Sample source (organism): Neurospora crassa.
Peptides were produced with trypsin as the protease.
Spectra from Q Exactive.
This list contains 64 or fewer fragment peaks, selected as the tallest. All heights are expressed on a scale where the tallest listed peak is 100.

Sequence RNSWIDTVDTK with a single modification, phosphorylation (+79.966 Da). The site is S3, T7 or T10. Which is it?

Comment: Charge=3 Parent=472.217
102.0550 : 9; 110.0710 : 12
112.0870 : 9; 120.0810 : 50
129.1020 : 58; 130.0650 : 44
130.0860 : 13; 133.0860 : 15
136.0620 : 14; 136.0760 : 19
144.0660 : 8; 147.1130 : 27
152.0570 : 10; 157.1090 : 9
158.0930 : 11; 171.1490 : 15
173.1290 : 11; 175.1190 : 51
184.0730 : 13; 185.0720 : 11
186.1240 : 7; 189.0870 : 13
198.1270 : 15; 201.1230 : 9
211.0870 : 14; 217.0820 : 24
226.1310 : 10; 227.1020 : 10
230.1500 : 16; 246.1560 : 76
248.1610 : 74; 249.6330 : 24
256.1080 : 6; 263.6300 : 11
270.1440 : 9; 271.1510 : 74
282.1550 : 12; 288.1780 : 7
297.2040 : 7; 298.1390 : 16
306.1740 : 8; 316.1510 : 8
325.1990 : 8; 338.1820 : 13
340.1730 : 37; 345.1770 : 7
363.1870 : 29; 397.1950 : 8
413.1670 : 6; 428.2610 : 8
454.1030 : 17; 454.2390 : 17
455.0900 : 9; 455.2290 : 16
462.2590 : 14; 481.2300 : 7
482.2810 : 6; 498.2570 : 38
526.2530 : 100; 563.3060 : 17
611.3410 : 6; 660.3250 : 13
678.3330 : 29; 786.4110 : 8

Localized to S3: RNS[+79.9663]WIDTVDTK. Evidence: y5(2+) at 282.1550, y5 at 563.3060 and y6 at 678.3330. Fits S3. Does not fit T7. Checked against y2 at 248.1610, y3 at 363.1870 and y6 at 678.3330: S3 fits, no fit for T10.

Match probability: 99%
Peak annotations: immonium R-17 = 112.0870 | y1-18 = 129.1020 | y1-17 = 130.0860 | y1 = 147.1130 | y2-18 = 230.1500 | y2 = 248.1610 | b4-98(2+) = 263.6300 | b2 = 271.1510 | y5(2+) = 282.1550 | internal DTV-18 = 298.1390 | internal DTV = 316.1510 | b3-98 = 340.1730 | y3-18 = 345.1770 | y3 = 363.1870 | y4 = 462.2590 | b4-98 = 526.2530 | y5 = 563.3060 | y6-18 = 660.3250 | y6 = 678.3330